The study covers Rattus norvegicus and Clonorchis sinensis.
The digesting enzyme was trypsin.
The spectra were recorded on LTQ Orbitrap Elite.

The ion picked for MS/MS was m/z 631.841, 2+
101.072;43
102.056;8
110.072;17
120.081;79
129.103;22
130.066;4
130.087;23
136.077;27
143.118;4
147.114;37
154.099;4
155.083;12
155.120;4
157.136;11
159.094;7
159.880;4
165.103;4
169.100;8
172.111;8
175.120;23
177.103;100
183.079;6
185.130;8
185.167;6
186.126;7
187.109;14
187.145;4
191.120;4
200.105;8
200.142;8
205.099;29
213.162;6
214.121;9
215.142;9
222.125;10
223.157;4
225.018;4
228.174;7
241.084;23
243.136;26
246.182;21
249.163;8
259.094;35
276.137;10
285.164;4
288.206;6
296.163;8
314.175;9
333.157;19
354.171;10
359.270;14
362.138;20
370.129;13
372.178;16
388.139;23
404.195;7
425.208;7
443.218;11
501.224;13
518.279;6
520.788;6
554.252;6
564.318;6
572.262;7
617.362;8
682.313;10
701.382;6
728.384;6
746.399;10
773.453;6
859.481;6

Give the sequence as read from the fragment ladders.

The 2+ precursor at m/z 631.841 corresponds to a neutral mass of 1261.667 Da.

With water plus a proton (19.018) as the starting point, the y ladder from the C-terminus reads:
y1 147.114: +128.096 = K
y2 246.182: +99.068 = V
y3 359.270: +113.088 = L/I
y5 617.362: +258.092 = tentatively E + E
y6 746.399: +129.037 = E
y7 859.481: +113.082 = L/I
Delta mass, final y ion to intact peptide (MH+): 403.19 = an open gap

In the b series, reading runs from the N-terminus and begins at a proton (1.007):
b2 205.099: +204.092 = a gap that could be F + G
b3 333.157: +128.058 = Q
b4 404.195: +71.038 = A

From these steps alone: [gap 204.092]QALE[gap 258.092]LVK. Mass does not tell L from I, so L stands for either.

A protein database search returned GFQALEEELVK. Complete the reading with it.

GF accounts for the 204.092 gap (calc. 204.090).
EE accounts for the 258.092 gap (calc. 258.085).
Calculated mass 1261.655 Da; observed 1261.667 Da.

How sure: 0.99
Fragment assignments: 101.072 [imm Q], 102.056 [imm E], 120.081 [imm F], 129.103 [y(1)-18], 130.087 [y(1)-17], 147.114 [y(1)], 177.103 [a(2)], 205.099 [b(2)], 228.174 [y(2)-18], 246.182 [y(2)], 296.163 [int. ALE-18], 314.175 [int. ALE], 333.157 [b(3)], 354.171 [int. LEE-18], 359.270 [y(3)], 370.129 [int. EEE-18], 372.178 [int. LEE], 388.139 [int. EEE], 404.195 [b(4)], 443.218 [int. ALEE], 501.224 [int. LEEE], 520.788 [y(9)-18^2], 617.362 [y(5)], 728.384 [y(6)-18], 746.399 [y(6)], 859.481 [y(7)]